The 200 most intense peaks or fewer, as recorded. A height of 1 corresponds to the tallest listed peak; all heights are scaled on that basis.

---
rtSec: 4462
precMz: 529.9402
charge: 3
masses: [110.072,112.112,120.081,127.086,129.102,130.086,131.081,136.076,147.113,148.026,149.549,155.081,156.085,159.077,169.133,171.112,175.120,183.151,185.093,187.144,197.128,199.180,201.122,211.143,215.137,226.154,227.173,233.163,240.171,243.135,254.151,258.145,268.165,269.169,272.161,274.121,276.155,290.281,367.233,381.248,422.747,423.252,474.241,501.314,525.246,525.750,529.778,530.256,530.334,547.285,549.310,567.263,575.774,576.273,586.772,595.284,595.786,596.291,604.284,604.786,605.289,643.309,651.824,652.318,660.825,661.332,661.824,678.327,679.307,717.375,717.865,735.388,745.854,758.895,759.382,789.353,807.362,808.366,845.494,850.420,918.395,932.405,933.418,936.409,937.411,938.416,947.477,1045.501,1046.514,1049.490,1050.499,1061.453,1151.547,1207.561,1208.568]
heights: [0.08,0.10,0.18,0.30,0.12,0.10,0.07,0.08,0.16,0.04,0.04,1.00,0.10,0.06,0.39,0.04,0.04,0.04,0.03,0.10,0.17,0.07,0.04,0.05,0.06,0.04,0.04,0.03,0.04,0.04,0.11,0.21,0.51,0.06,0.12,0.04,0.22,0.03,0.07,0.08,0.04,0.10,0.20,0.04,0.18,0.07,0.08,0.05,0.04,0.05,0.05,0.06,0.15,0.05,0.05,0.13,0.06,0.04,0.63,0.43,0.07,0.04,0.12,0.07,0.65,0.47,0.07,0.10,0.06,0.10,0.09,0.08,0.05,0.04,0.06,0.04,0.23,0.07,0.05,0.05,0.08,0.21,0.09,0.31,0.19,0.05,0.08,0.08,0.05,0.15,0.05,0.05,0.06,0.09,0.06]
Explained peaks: 147.113 (y1), 276.155 (y2), 547.285 (y4), 678.327 (y5), 807.362 (y6), 936.409 (y7), 1049.490 (y8), 525.246 (y8(2+)), 575.774 (y9(2+)), 1207.561 (y10), 604.284 (y10(2+)), 660.825 (y11(2+)), 717.375 (y12(2+)), 155.081 (b2), 268.165 (b3), 381.248 (b4), 129.102 (y1-H2O), 130.086 (y1-NH3), 258.145 (y2-H2O), 789.353 (y6-H2O), 918.395 (y7-H2O), 567.263 (y9-NH3(2+)), 595.284 (y10-H2O(2+)), 651.824 (y11-H2O(2+)), 127.086 (a2), 240.171 (a3), 131.081 (internal GT-CO), 159.077 (internal GT), 171.112 (internal GL), 187.144 (internal TL-CO), 197.128 (internal TL-H2O), 199.180 (internal LL-CO), 215.137 (internal TL), 227.173 (internal LL), 243.135 (internal LE), 254.151 (internal LGT-H2O), 272.161 (internal LGT), 156.085 (b2 iso1), 269.169 (b3 iso1), 525.750 (y8(2+) iso1), 576.273 (y9(2+) iso1), 595.786 (y10-H2O(2+) iso1), 596.291 (y10-H2O(2+) iso2), 604.786 (y10(2+) iso1), 605.289 (y10(2+) iso2), 661.332 (y11(2+) iso1), 808.366 (y6 iso1), 937.411 (y7 iso1), 938.416 (y7 iso2), 1050.499 (y8 iso1), 1208.568 (y10 iso1)
Top candidate: (+26.02)-AGLLGTLEEMRDEK
P(correct): 85%
Error: +0.9 ppm
Bonds covered: 11 of 13
Protein: Myosin-4 (Myh4, Q29RW1)
Residues: 771-784
Neutral mass: 1586.799 Da
Residues whose order the peaks leave open: A1-G2, R11-D12

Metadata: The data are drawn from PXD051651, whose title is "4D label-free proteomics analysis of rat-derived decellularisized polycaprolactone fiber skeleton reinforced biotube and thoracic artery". The analysed material came from Rattus norvegicus. The protease here was trypsin. Instrument and fragmentation method: Orbitrap Fusion, HCD.